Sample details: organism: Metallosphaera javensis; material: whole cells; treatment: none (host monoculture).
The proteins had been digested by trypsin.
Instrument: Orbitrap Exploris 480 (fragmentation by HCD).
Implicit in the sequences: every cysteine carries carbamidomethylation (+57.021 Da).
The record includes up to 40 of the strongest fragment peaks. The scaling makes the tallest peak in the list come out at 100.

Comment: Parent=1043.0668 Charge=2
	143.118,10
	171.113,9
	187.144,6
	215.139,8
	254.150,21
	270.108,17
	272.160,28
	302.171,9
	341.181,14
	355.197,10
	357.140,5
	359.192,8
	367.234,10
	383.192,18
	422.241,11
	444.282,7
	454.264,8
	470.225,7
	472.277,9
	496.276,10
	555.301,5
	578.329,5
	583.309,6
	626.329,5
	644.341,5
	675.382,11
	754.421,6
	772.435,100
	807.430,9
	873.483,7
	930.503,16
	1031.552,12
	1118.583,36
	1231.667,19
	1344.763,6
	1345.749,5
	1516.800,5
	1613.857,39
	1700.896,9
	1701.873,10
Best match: GITLSPGDIISTGTPPGVGFAK - confident, 99%
Modifications: none | Formula: C94H153N23O30 | Calculated monoisotopic mass: 2084.1154 Da | Precursor error: +1.8 ppm | Backbone bonds with an ion: 15 of 21 | Measured neutral mass: 2084.119 Da | Order not shown by the fragments: G1-I2, G7-D8, G17-V18, G19-K22
Ion assignments: 772.435 = y8+ | 1613.857 = y17+ | 1118.583 = y12+ | 272.160 = b3+ | 254.150 = b3-H2O+ | 1231.667 = y13+ | 383.192 = internal PGDI | 270.108 = internal PGD | 930.503 = y10+ | 1031.552 = y11+ | 675.382 = y7+ | 422.241 = y4+ | 367.234 = b4-H2O+ | 496.276 = internal PGDII | 143.118 = a2+ | 355.197 = internal LSPG | 171.113 = b2+ | 1700.896 = y18+ | 302.171 = internal TLS | 472.277 = b5+ | 807.430 = y17++ | 454.264 = b5-H2O+ | 359.192 = internal ISTG | 215.139 = internal IT | 873.483 = y9+ | 444.282 = a5+ | 187.144 = internal IT-CO | 583.309 = internal PGDIIS | 1344.763 = y14+ | 357.140 = internal SPGD | 578.329 = y6+ | 1516.800 = y16+